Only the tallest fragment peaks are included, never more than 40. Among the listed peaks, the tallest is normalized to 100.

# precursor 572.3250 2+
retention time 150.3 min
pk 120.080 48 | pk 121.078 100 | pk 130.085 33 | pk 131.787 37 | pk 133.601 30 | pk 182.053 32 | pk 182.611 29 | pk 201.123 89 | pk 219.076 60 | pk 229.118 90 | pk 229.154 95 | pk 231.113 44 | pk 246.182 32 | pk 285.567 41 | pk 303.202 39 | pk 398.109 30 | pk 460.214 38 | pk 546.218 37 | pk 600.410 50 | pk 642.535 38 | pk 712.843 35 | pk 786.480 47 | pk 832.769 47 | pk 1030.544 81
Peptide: IDEWLALGVK
Reliability: 99%
Molecular formula: C54H86N12O15
Explained intensity: 46%
Backbone bonds with an ion: 6 of 9
Protein: Phosphoribulokinase/uridine kinase domain-containing protein (LOC112295507, A0A2K1J1B8)
Taxon: Physcomitrium patens
Order taken from the database: L5-L7, V9-K10
Marked peaks:
  229.154 y2-17
  229.118 b2
  201.123 a2
  1030.544 y9
  600.410 y6
  786.480 y7
  303.202 y3
  130.085 y1-17
  246.182 y2

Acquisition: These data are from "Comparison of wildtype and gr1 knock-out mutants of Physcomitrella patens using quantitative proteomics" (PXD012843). The sample under study is from Physcomitrium patens. Recorded for this sample: material: protonema; treatment: low light; mixed genotypes: wild type background (plastid roGFP2 sensor line) and gr1 knockout. Enzyme used for proteolysis: trypsin. The measurements used Q Exactive as the mass spectrometer and HCD for fragmentation.